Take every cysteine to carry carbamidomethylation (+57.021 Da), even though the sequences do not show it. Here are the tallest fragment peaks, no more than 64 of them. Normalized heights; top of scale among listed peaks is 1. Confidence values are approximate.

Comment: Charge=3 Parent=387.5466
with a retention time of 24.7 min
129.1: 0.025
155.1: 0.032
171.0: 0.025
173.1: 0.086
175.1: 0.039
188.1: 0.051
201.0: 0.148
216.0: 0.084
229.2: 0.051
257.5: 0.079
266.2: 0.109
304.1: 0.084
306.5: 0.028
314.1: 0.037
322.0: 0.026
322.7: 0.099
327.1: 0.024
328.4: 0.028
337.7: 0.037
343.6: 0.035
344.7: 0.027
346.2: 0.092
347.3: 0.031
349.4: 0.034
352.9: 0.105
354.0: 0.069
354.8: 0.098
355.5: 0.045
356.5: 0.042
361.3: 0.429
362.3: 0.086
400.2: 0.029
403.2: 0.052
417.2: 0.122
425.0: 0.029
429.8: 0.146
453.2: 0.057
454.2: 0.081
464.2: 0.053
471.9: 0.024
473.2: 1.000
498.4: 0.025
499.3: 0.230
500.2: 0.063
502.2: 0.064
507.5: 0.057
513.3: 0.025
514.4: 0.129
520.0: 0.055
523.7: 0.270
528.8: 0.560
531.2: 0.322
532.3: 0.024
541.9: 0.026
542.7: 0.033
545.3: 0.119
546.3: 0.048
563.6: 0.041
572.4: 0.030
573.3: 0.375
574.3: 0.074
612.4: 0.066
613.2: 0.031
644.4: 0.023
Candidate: NTSDVINAAKK (confident)
Modifications: none
Elemental formula: C48H85N15O18
Precursor error: -1.5 ppm
Backbone bonds with an ion: 7 of 10
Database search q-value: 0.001
Observed mass: 1159.618 Da
Fragment matches:
129.1: 0.025 n/a
155.1: 0.032 n/a
171.0: 0.025 n/a
173.1: 0.086 n/a
175.1: 0.039 n/a
188.1: 0.051 a2
201.0: 0.148 n/a
216.0: 0.084 b2
229.2: 0.051 n/a
257.5: 0.079 n/a
266.2: 0.109 y5^2+
304.1: 0.084 n/a
306.5: 0.028 n/a
314.1: 0.037 n/a
322.0: 0.026 n/a
322.7: 0.099 y6^2+
327.1: 0.024 n/a
328.4: 0.028 n/a
337.7: 0.037 n/a
343.6: 0.035 n/a
344.7: 0.027 n/a
346.2: 0.092 y3
347.3: 0.031 n/a
349.4: 0.034 n/a
352.9: 0.105 n/a
354.0: 0.069 n/a
354.8: 0.098 n/a
355.5: 0.045 n/a
356.5: 0.042 n/a
361.3: 0.429 n/a
362.3: 0.086 n/a
400.2: 0.029 n/a
403.2: 0.052 n/a
417.2: 0.122 y4
425.0: 0.029 n/a
429.8: 0.146 y8^2+
453.2: 0.057 n/a
454.2: 0.081 n/a
464.2: 0.053 n/a
471.9: 0.024 n/a
473.2: 1.000 y9^2+
498.4: 0.025 n/a
499.3: 0.230 n/a
500.2: 0.063 n/a
502.2: 0.064 n/a
507.5: 0.057 n/a
513.3: 0.025 n/a
514.4: 0.129 n/a
520.0: 0.055 n/a
523.7: 0.270 y10^2+
528.8: 0.560 n/a
531.2: 0.322 y5
532.3: 0.024 y5 M+1
541.9: 0.026 n/a
542.7: 0.033 n/a
545.3: 0.119 n/a
546.3: 0.048 n/a
563.6: 0.041 n/a
572.4: 0.030 n/a
573.3: 0.375 n/a
574.3: 0.074 n/a
612.4: 0.066 n/a
613.2: 0.031 n/a
644.4: 0.023 y6

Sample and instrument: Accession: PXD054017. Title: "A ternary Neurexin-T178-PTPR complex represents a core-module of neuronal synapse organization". The study's record names Mus musculus and Rattus norvegicus. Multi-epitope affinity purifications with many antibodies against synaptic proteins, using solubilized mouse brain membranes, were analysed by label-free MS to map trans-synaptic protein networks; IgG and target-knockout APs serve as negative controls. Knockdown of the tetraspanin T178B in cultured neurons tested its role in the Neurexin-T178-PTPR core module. Recorded for this sample: material: brain membrane fraction; treatment: affinity purification with anti-NRX1A; method: Orbitrap Elite, CID top10. The proteins underwent trypsin digestion. Fragmentation technique: CID. Fragments were measured at unit resolution, so match them within 0.5 m/z.